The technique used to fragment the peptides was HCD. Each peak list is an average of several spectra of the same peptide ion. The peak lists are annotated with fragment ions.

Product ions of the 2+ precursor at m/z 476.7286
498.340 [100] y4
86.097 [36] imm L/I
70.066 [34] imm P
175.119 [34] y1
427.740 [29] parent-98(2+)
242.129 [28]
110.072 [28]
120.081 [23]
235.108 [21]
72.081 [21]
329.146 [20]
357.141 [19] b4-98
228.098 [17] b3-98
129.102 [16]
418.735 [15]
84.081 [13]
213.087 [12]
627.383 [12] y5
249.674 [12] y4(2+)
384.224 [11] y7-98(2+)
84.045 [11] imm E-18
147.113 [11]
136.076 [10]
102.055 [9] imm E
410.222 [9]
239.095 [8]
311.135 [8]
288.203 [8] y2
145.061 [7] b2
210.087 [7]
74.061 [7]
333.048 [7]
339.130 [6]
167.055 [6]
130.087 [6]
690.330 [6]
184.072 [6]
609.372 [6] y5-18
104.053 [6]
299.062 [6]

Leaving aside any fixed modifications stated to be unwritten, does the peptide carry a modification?
Yes; phosphorylation on T3.

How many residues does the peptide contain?
Residues: 8.

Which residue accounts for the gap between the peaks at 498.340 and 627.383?
The gap is 129.043, which matches glutamate (E), residue mass 129.043.

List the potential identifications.
SGT[+79.9663]EPLIR
Reliability: probable, 90%
Competing matches: S[+79.9663]GTEPLIR (unlikely, 10%)
The doubt is over which residue is modified.

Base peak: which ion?
The peak at m/z 498.340 is y4: the last 4 residues (PLIR), charge 1+.

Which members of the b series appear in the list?
b2.

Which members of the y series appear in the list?
y1, y2, y4 and y5.

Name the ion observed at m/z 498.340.
At m/z 498.340: y4, corresponding to the last 4 residues (PLIR), charge 1+.